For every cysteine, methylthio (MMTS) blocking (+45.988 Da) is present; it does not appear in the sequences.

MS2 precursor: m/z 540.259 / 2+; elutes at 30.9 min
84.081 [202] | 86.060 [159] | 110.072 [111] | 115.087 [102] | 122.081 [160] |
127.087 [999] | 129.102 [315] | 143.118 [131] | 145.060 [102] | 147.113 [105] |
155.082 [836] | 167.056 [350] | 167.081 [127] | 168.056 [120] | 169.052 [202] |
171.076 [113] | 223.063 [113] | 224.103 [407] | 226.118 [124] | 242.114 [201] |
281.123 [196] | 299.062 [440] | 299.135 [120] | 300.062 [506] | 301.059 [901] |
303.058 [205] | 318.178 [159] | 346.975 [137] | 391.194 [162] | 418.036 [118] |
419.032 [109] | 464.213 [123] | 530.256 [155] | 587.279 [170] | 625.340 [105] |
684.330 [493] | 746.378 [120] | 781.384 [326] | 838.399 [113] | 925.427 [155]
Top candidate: GPSGPPGPDGNK
Certainty: 99%
PTMs: none | Share of listed intensity explained: 55% | Cleavages seen: 8 of 11 | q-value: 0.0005 | Precursor neutral mass: 1078.503 Da
Annotated peaks: 147.113 -> y1+; 318.178 -> y3+; 530.256 -> y5+; 587.279 -> y6+; 684.330 -> y7+; 781.384 -> y8+; 391.194 -> y8++; 838.399 -> y9+; 925.427 -> y10+; 155.082 -> b2+; 242.114 -> b3+; 299.135 -> b4+; 129.102 -> y1-H2O+; 224.103 -> b3-H2O+; 281.123 -> b4-H2O+; 127.087 -> a2+; 145.060 -> internal-SG; 464.213 -> internal-PPGPD; 84.081 -> Imm-K-NH3

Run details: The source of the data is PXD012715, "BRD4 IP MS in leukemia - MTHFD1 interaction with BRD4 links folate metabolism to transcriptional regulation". Species of origin: Homo sapiens. The sample: material: nuclear extract of leukemia cells; treatment: IgG control pull-down; extract: BRD4 immunopurification, on-bead digest. Proteins were cut into peptides with trypsin. Run on Q Exactive, fragmented with HCD.